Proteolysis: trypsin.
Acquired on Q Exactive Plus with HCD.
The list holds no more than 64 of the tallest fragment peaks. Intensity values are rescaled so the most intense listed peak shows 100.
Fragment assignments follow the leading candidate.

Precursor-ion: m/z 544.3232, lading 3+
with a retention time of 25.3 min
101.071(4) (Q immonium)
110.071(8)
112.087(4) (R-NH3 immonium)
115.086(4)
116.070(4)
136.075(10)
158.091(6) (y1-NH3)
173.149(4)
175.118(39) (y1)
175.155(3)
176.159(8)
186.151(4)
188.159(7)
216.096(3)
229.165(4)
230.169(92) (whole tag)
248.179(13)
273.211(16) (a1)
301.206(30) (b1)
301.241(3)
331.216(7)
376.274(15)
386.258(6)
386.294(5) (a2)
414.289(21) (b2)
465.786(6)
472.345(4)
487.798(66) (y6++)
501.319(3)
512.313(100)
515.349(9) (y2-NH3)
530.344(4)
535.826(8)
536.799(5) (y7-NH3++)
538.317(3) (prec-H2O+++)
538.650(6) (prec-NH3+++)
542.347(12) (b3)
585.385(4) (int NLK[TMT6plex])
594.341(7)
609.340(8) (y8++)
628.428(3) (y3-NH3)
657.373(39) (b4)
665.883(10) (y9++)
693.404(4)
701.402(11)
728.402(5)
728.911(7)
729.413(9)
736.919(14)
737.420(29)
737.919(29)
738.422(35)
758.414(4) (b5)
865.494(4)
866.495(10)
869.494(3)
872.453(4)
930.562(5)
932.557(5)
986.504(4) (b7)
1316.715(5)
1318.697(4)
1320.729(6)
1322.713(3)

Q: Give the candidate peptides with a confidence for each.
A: [TMT6plex]-AIQDTNNLK[TMT6plex]R
Assignment confidence: firm
Other candidates: -